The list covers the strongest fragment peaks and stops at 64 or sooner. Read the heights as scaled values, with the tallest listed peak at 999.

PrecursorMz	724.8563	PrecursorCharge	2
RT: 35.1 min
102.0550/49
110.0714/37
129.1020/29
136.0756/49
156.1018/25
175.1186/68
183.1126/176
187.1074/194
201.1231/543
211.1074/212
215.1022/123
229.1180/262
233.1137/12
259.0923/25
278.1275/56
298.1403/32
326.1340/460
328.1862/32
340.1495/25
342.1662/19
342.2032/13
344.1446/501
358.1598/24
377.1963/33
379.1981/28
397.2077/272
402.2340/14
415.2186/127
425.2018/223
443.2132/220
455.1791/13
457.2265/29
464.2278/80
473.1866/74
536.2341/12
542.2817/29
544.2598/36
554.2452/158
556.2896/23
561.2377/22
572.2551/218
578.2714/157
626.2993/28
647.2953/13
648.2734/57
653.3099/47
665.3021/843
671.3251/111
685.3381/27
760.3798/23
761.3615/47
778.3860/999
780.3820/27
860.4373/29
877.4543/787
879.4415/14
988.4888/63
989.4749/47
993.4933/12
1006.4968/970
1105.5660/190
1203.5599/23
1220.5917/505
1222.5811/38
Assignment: EVDVEVISNSVCR
Assignment confidence: 0.99
Also possible: none
Modified residues: none; Molecular formula: C59H101N17O23S; Calculated monoisotopic mass: 1447.6977 Da; Error: +0.2 ppm; Intensity explained: 88%; Bond coverage: 11 of 12; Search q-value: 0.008; Order taken from the database: E1-V2
Annotated peaks:
ion	m/z
a(1)	102.0550
y(1)	175.1186
internal-SV	187.1074
a(2)	201.1231
b(2)-H2O	211.1074
internal-VD	215.1022
b(2)	229.1180
y(2)	278.1275
b(3)-H2O	326.1340
internal-VEV	328.1862
internal-EVI	342.2032
b(3)	344.1446
y(3)	377.1963
a(4)	415.2186
b(4)-H2O	425.2018
b(4)	443.2132
y(4)	464.2278
a(5)	544.2598
b(5)-H2O	554.2452
b(5)	572.2551
y(5)	578.2714
y(6)-H2O	647.2953
y(6)-NH3	648.2734
b(6)-H2O	653.3099
y(6)	665.3021
b(6)	671.3251
y(7)-H2O	760.3798
y(7)-NH3	761.3615
y(7)	778.3860
y(8)	877.4543
y(9)-H2O	988.4888
y(9)-NH3	989.4749
y(9)	1006.4968
y(10)	1105.5660
y(11)-NH3	1203.5599
y(11)	1220.5917

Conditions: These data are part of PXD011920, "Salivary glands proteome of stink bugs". Conditions of this sample: material: salivary glands (mature females); extract: soluble protein, trypsin digest. Digestion protease: trypsin. The measurements were made on Q Exactive Plus.